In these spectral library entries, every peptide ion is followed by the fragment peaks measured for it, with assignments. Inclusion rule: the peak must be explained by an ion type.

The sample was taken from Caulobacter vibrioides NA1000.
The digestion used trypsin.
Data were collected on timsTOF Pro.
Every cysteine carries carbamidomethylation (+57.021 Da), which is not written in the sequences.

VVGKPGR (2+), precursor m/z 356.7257
[613.383,120] <y6>
[596.347,41] <y6-NH3>
[514.308,1000] <y5>
[497.282,27] <y5-NH3>
[329.192,587] <y3>
[312.165,60] <y3-NH3>
[311.183,54] <y3-H2O>
Estimated confidence: almost certain, 99%